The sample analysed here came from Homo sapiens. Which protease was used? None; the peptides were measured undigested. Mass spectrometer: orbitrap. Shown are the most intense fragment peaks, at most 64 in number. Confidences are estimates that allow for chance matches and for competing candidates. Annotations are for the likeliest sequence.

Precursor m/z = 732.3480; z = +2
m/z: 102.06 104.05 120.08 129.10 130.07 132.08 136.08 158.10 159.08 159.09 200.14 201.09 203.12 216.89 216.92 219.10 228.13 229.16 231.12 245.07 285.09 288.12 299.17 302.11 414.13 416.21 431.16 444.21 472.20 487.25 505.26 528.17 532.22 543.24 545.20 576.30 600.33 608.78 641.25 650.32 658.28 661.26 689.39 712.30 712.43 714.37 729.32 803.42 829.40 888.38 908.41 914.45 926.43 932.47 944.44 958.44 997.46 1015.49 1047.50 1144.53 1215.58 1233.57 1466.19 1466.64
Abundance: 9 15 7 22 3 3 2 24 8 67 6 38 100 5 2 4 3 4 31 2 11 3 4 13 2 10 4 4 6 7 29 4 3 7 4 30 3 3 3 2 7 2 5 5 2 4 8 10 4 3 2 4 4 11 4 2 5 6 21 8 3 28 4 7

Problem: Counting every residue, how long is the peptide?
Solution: 13 amino acid residues.

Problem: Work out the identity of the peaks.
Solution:
m/z 219.10: y2 +EA
m/z 505.26: y5 +KSA
m/z 576.30: y6 +A
m/z 689.39: y7 +L
m/z 803.42: y8 +N
m/z 932.47: y9 +E
m/z 1047.50: y10 +D
m/z 1233.57: y11 +W
m/z 231.12: b2 +MV
m/z 532.22: b4 +WD
m/z 661.26: b5 +E
m/z 888.38: b7 +NL
m/z 201.09: y2-H2O
m/z 487.25: y5-H2O
m/z 914.45: y9-H2O
m/z 1215.58: y11-H2O
m/z 608.78: y11-NH3++
m/z 203.12: a2
m/z 159.08: int(SA)
m/z 200.14: int(AK)
m/z 228.13: int(NL)
m/z 245.07: int(DE)
m/z 288.12: int(SAE)
m/z 299.17: int(NLA)
m/z 302.11: int(WD)
m/z 416.21: int(KSAE)
m/z 431.16: int(WDE)
m/z 472.20: int(DENL)
m/z 545.20: int(WDEN)
m/z 102.06: imm(E)
m/z 104.05: imm(M)
m/z 159.09: imm(W)

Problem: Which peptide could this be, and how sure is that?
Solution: MVWDENLAKSAEA - confident, 99%

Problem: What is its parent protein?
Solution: Peptidase inhibitor 15 (PI15, O43692), residues 91 to 103.

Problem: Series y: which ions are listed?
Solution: y2, y5, y6, y7, y8, y9, y10 and y11.